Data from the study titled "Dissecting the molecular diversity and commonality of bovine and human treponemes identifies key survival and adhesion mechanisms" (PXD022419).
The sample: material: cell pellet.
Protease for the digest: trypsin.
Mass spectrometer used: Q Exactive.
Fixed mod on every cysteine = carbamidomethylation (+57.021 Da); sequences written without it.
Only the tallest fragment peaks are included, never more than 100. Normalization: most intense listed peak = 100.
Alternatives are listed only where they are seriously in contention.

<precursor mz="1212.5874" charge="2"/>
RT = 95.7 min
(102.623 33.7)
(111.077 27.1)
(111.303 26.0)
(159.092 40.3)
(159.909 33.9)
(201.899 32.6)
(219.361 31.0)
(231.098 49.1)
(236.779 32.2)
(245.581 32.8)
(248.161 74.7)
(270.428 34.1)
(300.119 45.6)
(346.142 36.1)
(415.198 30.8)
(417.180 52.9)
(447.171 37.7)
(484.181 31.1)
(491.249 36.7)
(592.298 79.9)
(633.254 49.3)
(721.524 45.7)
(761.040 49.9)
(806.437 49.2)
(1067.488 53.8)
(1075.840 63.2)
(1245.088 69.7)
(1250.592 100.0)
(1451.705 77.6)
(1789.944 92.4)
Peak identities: 1250.592 [y12], 592.298 [y6], 248.161 [y2], 417.180 [int(TEW)], 633.254 [b5], 806.437 [y8], 300.119 [b3-18], 159.092 [imm(W)], 447.171 [b4], 491.249 [y5], 415.198 [int(EWV)]
ID: DTTEWVELVTSGWNTLTGADTK (prob. 90%)
Mods: none
Chemical formula: C106H162N26O39
Calculated monoisotopic mass: 2423.1492 Da
Mass error: +4.5 ppm
Intensity explained: 41%
Observed mass: 2423.160 Da